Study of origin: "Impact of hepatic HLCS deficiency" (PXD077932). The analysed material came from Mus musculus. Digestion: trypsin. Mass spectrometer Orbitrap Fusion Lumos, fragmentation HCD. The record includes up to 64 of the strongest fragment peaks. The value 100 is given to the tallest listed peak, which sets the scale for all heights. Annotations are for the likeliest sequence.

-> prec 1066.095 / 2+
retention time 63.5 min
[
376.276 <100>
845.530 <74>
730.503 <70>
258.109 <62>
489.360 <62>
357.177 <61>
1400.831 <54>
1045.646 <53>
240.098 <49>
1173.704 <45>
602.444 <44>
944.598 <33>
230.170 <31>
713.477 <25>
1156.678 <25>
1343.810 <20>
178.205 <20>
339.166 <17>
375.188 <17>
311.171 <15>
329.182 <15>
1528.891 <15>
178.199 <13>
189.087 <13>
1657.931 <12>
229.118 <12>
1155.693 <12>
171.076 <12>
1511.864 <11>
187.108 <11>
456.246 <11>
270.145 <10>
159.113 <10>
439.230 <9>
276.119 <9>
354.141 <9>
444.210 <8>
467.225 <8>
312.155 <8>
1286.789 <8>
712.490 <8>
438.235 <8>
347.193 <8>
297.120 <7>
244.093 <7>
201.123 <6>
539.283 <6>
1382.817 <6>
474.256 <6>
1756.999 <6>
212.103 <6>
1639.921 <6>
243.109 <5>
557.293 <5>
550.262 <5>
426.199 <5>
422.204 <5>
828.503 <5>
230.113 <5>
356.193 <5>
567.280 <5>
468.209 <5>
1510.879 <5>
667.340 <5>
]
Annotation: 159.11 internal SV-CO | 171.08 b_2-H2O | 187.11 internal SV | 189.09 b_2 | 201.12 internal TV | 212.10 internal QT-H2O | 229.12 internal VE | 230.11 internal QT | 230.17 intact tag | 243.11 internal QGG | 244.09 internal DQ | 258.11 b_3-H2O | 276.12 b_3 | 311.17 internal QTV-H2O | 329.18 internal QTV | 347.19 a_4 | 356.19 internal QGGI | 357.18 b_4-H2O | 375.19 b_4 | 376.28 y_1 | 444.21 internal QTVD | 456.25 b_5-H2O | 474.26 b_5 | 489.36 y_2 | 602.44 y_3 | 712.49 y_4-H2O | 713.48 y_4-NH3 | 730.50 y_4 | 828.50 y_5-NH3 | 845.53 y_5 | 944.60 y_6 | 1045.65 y_7 | 1155.69 y_8-H2O | 1156.68 y_8-NH3 | 1173.70 y_8 | 1286.79 y_9 | 1343.81 y_10 | 1382.82 y_11-H2O | 1400.83 y_11 | 1510.88 y_12-H2O | 1511.86 y_12-NH3 | 1528.89 y_12 | 1639.92 y_13-H2O | 1657.93 y_13 | 1757.00 y_14
Leading candidate: STSVVEQGGIQTVDQLIK[TMT6plex]
Est. probability: 0.99
Other possibilities: n/a
Mods: a TMT 6/10/11-plex tag on K18
Elemental formula: C89[13C]4H160N23[15N]O32
Calculated mass: 2130.1735 Da
Explained intensity: 84%
Bonds covered: 16 of 17
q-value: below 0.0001
Source protein: Programmed cell death 6-interacting protein (Pdcd6ip, Q9WU78)
Taxon: Mus musculus
Observed mass: 2130.175 Da